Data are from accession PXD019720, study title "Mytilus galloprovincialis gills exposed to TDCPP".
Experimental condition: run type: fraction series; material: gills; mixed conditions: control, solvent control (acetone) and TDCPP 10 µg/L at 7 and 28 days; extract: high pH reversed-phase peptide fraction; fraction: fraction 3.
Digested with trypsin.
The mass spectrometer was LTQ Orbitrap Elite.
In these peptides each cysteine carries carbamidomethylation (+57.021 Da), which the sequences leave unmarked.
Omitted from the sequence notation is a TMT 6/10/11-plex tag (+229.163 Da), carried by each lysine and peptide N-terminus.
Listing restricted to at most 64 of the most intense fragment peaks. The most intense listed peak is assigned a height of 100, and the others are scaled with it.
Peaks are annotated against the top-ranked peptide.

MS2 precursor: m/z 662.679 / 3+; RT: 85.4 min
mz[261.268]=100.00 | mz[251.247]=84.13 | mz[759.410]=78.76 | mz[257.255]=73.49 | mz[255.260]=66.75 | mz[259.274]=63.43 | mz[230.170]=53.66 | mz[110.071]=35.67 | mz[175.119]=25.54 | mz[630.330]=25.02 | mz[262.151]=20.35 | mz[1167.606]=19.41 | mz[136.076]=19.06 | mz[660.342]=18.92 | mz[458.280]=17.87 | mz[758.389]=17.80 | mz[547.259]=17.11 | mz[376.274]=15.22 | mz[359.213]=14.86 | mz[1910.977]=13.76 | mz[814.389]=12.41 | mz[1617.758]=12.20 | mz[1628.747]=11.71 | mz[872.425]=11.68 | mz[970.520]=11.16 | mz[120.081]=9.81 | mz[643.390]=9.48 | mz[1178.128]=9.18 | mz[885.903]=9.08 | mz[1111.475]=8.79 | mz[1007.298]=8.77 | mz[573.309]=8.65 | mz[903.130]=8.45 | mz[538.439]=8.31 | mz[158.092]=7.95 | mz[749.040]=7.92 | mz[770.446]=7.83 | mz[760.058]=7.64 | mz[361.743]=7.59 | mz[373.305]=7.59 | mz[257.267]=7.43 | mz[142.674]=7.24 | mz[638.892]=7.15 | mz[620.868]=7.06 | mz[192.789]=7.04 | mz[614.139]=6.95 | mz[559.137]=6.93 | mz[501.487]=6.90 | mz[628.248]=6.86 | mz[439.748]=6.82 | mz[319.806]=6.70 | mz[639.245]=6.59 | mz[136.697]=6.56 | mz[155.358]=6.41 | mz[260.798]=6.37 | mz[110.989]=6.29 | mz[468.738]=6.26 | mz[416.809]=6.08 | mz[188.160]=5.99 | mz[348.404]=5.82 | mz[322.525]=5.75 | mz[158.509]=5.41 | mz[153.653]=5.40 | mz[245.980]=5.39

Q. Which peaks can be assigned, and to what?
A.
y7: 759.410
tag ion: 230.170
y1: 175.119
b4: 630.330
y6: 660.342
b2: 458.280
b5: 758.389
y5: 547.259
b1: 359.213
b6: 872.425
b3: 573.309
y1-NH3: 158.092

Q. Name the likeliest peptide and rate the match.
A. EVN[Deamidated]GQNQNIVISGNNR, 0.99

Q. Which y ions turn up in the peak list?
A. y1, y5, y6 and y7.

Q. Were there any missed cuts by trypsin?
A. None.